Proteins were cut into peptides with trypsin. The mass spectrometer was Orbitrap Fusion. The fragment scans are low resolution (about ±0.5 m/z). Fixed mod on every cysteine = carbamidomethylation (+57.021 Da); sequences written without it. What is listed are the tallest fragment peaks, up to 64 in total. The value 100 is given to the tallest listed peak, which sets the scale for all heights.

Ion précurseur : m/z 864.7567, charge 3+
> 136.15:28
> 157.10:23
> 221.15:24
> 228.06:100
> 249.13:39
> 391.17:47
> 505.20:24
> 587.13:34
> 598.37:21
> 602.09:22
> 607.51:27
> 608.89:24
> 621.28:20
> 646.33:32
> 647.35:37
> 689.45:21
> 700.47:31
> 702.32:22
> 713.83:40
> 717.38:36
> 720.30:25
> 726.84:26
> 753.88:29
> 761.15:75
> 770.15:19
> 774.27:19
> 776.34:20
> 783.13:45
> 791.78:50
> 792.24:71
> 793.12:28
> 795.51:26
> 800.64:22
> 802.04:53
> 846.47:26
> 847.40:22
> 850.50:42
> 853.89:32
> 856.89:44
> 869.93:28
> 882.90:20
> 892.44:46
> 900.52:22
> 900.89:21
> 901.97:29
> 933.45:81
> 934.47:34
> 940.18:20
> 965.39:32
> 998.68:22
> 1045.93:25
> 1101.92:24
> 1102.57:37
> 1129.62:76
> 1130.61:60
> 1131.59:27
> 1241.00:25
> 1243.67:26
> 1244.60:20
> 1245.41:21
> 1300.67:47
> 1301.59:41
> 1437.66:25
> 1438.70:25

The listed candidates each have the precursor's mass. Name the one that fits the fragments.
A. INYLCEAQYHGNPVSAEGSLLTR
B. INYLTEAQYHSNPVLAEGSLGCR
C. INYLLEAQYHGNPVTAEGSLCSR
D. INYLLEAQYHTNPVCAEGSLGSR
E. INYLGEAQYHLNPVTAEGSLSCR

A
Matched ions (b and y): 16 for A, 7 for B, 4 for C, 5 for D and 6 for E.

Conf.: 98%
Interpreted peaks: imm Y 136.15 | y1-H2O 157.10 | b2 228.06 | b3 391.17 | y6 646.33 | b6-NH3 776.34 | y8 846.47 | y17++ or b16-H2O++ 900.52 | y9 933.45 | y9 iso1 934.47 | b19++ 1045.93 | b20++ 1102.57 | y11 1129.62 | y11 iso1 1130.61 | y12 1243.67 | y12 iso1 1244.60 | y13 1300.67 | y13 iso1 1301.59 | y14 1437.66 | y14 iso1 1438.70